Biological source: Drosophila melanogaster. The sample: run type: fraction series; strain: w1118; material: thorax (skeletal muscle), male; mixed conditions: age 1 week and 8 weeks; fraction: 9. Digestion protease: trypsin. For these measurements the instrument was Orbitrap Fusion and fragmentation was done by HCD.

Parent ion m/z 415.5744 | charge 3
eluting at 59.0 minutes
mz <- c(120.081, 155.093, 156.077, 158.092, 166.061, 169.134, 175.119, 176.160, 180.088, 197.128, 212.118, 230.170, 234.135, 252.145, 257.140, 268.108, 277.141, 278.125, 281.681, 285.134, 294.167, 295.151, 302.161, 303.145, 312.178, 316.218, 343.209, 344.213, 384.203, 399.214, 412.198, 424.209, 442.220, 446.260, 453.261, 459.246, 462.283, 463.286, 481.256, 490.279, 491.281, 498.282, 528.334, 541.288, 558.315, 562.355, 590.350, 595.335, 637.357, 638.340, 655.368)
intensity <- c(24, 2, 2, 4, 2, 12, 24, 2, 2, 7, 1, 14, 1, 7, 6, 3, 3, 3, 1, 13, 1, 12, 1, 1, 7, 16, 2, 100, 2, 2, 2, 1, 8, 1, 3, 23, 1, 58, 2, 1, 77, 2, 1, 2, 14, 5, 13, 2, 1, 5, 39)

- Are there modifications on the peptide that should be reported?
  Yes. Modification(s): a TMT 6/10/11-plex tag on the N-terminus.

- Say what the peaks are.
  175.119 y1+, 312.178 y2+, 459.246 y3+, 558.315 y4+, 655.368 y5+, 344.213 b1+, 491.281 b2+, 590.350 b3+, 158.092 y1-NH3+, 294.167 y2-H2O+, 295.151 y2-NH3+, 442.220 y3-NH3+, 541.288 y4-NH3+, 638.340 y5-NH3+, 316.218 a1+, 463.286 a2+, 562.355 a3+, 169.134 VP-CO internal, 197.128 VP internal, 257.140 FH-CO internal, 285.134 FH internal, 384.203 VFH internal, 481.256 PVFH internal, 120.081 Imm-F, 230.170 intact tag

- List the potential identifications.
  (tmt)-NFVPVFHR 0.99

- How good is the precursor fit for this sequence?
  Referenced to the computed m/z of 415.5749, the error is -1.2 ppm.

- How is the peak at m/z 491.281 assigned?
  Ion b2+ is the peak at m/z 491.281: the first 2 residues (NF), charge 1+.

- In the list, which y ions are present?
  y1, y2, y3, y4 and y5.